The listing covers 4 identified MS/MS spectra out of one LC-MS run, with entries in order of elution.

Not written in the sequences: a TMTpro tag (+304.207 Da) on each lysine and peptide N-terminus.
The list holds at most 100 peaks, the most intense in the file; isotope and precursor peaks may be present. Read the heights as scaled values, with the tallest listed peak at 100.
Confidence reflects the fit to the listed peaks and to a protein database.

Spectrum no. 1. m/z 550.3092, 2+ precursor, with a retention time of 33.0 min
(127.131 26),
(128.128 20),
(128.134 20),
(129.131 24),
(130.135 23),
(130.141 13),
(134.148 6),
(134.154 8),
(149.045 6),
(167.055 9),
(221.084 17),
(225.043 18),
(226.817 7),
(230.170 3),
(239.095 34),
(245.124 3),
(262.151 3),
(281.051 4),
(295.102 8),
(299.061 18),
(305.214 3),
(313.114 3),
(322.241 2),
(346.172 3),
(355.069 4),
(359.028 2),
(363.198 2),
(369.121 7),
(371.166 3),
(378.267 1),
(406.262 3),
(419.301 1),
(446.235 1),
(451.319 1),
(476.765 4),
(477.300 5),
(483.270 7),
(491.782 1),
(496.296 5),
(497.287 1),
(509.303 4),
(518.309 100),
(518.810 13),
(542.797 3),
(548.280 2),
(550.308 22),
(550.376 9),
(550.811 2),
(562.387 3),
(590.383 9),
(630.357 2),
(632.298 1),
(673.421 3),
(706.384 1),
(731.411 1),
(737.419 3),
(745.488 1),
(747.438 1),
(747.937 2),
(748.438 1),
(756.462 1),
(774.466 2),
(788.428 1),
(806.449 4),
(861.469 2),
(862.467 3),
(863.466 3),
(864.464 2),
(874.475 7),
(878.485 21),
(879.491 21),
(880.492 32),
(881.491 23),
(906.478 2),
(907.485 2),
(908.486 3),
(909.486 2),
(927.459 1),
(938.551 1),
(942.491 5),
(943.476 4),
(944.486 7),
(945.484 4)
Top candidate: TALM[Oxidation]TSR
Confidence in the match: 90%
Observed mass: 1098.604 Da
Ion assignments: reporter ion = 127.131; reporter ion = 128.128; reporter ion = 128.134; reporter ion = 129.131; reporter ion = 130.135; reporter ion = 130.141; reporter ion = 134.148; reporter ion = 134.154; y2-NH3 = 245.124; y2 = 262.151; intact tag = 305.214; y3-NH3 = 346.172; y3 = 363.198; a1 = 378.267; b1 = 406.262; y4-CH4SO = 446.235; b2 = 477.300; parent-CH4SO^2 = 518.309; parent-CH4SO^2 13C = 518.810; parent^2 = 550.308; parent^2 13C = 550.811; a3 = 562.387; b3 = 590.383; y6-CH4SO = 630.357; b4-CH4SO = 673.421; b4 = 737.419; b5-CH4SO = 774.466

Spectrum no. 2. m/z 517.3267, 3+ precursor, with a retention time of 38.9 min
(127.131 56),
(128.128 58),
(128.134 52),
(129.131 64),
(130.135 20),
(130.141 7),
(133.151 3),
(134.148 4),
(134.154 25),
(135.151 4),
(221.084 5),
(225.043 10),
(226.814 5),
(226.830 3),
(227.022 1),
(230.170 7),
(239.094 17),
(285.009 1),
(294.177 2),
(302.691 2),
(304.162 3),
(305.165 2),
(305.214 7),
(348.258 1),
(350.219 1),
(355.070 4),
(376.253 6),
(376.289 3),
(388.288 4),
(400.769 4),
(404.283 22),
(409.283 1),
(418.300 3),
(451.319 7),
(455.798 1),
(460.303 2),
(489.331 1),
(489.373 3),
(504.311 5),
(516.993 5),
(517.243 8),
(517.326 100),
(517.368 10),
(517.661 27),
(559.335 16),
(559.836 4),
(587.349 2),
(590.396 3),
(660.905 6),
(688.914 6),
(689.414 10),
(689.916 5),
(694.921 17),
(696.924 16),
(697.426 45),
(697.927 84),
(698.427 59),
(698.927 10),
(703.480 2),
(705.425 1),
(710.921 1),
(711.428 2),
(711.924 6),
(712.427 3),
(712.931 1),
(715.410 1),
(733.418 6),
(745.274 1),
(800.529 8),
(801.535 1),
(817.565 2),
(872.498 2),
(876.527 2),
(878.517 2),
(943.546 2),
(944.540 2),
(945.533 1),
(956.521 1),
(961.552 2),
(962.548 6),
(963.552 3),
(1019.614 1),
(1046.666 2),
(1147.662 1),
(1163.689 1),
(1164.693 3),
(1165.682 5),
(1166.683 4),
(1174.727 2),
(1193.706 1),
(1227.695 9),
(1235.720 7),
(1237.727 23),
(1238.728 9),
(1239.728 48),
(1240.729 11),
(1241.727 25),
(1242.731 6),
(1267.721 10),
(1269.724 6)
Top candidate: AQTQPLRK
Confidence in the match: 90%
Observed mass: 1548.958 Da
Ion assignments: reporter ion = 127.131; reporter ion = 128.128; reporter ion = 128.134; reporter ion = 129.131; reporter ion = 130.135; reporter ion = 130.141; reporter ion = 133.151; reporter ion = 134.148; reporter ion = 134.154; reporter ion = 135.151; intact tag = 305.214; a1 = 348.258; b1 = 376.253; y4-NH3^2 = 400.769; y4^2 = 409.283; y1 = 451.319; b2 = 504.311; parent^3 = 517.326; parent^3 13C = 517.661; b3-H2O = 587.349; y2-NH3 = 590.396; y3-NH3 = 703.480; a4 = 705.425; b4-H2O = 715.410; b4 = 733.418; y4-NH3 = 800.529; y4-NH3 13C = 801.535; y4 = 817.565; b6 = 943.546; y6 = 1046.666; y7 = 1174.727

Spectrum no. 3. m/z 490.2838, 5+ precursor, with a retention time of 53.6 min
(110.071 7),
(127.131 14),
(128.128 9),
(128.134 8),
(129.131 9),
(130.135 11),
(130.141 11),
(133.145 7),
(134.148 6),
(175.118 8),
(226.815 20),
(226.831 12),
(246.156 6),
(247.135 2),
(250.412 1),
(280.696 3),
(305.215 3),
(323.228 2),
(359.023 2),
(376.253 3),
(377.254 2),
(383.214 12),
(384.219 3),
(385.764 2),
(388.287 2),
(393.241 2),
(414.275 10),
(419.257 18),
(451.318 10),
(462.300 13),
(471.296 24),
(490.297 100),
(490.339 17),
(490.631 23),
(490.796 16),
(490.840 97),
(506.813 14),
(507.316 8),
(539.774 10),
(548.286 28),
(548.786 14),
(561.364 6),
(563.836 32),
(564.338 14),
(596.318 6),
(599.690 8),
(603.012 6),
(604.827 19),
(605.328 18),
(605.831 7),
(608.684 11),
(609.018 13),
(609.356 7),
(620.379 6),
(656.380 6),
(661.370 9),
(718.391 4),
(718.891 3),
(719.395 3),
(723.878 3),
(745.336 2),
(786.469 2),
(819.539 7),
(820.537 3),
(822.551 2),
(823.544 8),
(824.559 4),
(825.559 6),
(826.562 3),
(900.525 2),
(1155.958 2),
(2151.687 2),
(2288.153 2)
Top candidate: RVPLGNANLIGREELQHAR
Confidence in the match: 99%
Observed mass: 2446.383 Da
Ion assignments: immonium H = 110.071; reporter ion = 127.131; reporter ion = 128.128; reporter ion = 128.134; reporter ion = 129.131; reporter ion = 130.135; reporter ion = 130.141; reporter ion = 133.145; reporter ion = 134.148; y1 = 175.118; y2 = 246.156; b2^2 = 280.696; intact tag = 305.215; y3 = 383.214; y3 13C = 384.219; b4^2 = 385.764; b5^2 = 414.275; b6^2 = 471.296; b7^2 = 506.813; b7^2 13C = 507.316; y9-NH3^2 = 539.774; y9^2 = 548.286; y9^2 13C = 548.786; b8^2 = 563.836; b8^2 13C = 564.338; y10-NH3^2 = 596.318; y10^2 = 604.827; y10^2 13C = 605.328; y10^2 13C2 = 605.831; b14^3 = 608.684; b14^3 13C = 609.018; b14^3 13C2 = 609.356; b9^2 = 620.379; y11^2 = 661.370; y12^2 = 718.391; y12^2 13C = 718.891; y12^2 13C2 = 719.395

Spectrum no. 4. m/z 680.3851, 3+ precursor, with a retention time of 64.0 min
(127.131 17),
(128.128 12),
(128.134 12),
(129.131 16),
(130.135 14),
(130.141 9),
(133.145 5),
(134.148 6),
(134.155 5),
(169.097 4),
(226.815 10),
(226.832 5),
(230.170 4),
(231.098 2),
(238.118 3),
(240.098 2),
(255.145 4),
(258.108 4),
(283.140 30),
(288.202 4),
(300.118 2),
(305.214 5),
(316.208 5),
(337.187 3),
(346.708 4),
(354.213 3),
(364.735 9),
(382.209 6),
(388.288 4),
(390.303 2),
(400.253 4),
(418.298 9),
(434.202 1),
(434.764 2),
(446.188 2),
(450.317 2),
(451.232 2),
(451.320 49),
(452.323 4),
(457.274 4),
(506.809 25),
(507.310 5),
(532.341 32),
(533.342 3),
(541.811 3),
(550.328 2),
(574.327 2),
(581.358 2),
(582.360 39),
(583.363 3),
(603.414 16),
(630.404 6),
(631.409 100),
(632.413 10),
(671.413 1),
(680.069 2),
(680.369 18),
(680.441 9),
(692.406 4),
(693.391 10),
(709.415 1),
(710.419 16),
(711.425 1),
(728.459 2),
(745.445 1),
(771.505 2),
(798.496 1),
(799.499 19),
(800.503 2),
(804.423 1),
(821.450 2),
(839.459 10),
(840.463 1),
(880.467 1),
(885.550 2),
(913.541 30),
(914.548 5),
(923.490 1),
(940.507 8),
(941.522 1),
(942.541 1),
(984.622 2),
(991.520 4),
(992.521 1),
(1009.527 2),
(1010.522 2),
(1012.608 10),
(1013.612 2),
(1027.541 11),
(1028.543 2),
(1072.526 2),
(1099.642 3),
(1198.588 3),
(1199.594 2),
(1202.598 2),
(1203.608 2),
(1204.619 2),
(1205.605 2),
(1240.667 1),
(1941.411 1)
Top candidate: LNVPANVSTEQMK
Confidence in the match: 99%
Observed mass: 2038.133 Da
Ion assignments: reporter ion = 127.131; reporter ion = 128.128; reporter ion = 128.134; reporter ion = 129.131; reporter ion = 130.135; reporter ion = 130.141; reporter ion = 133.145; reporter ion = 134.148; reporter ion = 134.155; int. PA = 169.097; int. TE = 231.098; int. EQ-H2O = 240.098; int. EQ = 258.108; int. PAN = 283.140; intact tag = 305.214; int. NVPA = 382.209; a1 = 390.303; b1 = 418.298; int. STEQ = 446.188; y1 = 451.320; y1 13C = 452.323; b2 = 532.341; b2 13C = 533.342; y2 = 582.360; y2 13C = 583.363; a3 = 603.414; b3 = 631.409; b3 13C = 632.413; y3-H2O = 692.406; y3-NH3 = 693.391; y3 = 710.419; y3 13C = 711.425; b4 = 728.459; a5 = 771.505; b5 = 799.499; b5 13C = 800.503; y4-H2O = 821.450; y4 = 839.459; y4 13C = 840.463; a6 = 885.550; b6 = 913.541; b6 13C = 914.548; y5-NH3 = 923.490; y5 = 940.507; a7 = 984.622; y6-H2O = 1009.527; y6-H2O 13C = 1010.522; b7 = 1012.608; b7 13C = 1013.612; y6 = 1027.541; y6 13C = 1028.543; b8 = 1099.642

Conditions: The sample was digested using trypsin. Recorded on Orbitrap Fusion Lumos.